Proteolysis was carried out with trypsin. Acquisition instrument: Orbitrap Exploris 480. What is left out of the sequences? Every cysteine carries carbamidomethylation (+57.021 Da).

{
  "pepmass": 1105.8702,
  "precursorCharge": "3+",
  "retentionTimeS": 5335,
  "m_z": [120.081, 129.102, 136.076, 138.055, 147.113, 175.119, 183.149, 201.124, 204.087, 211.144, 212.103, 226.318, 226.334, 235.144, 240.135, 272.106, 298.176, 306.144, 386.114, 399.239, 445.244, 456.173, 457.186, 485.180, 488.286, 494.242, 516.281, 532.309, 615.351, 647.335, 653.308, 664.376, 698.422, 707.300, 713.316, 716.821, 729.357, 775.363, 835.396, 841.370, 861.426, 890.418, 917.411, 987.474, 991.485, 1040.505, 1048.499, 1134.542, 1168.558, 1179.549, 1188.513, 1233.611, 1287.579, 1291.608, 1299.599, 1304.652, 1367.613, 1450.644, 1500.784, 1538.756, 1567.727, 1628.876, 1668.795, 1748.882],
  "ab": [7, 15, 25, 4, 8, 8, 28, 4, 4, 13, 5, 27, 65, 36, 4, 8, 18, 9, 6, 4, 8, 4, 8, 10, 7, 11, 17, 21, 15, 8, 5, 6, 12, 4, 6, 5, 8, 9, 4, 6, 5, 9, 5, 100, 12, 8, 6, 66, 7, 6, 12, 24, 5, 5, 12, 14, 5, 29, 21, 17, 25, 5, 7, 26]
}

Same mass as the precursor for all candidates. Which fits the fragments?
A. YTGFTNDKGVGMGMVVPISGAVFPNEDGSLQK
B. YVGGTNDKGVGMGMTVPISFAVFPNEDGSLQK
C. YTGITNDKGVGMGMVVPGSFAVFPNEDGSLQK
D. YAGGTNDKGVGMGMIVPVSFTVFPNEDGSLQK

The answer is B.

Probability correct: 99%
Interpreted peaks:
immonium F	120.081
y1-H2O+	129.102
immonium Y	136.076
y1+	147.113
internal PI-CO	183.149
internal TV	201.124
internal PI	211.144
internal PN	212.103
a2+	235.144
internal TVP	298.176
internal SFA	306.144
internal PISF	445.244
internal PNED	456.173
y9++	494.242
internal PISFA	516.281
y5+	532.309
internal PISFAV	615.351
y6+	647.335
b7+	707.300
b16-H2O++	775.363
b8+	835.396
y8+	890.418
y9+	987.474
b10+	991.485
b11+	1048.499
y10+	1134.542
b12+	1179.549
y11+	1233.611
y12+	1304.652
b14+	1367.613
b15-H2O+	1450.644
y14+	1538.756
b16+	1567.727
y16+	1748.882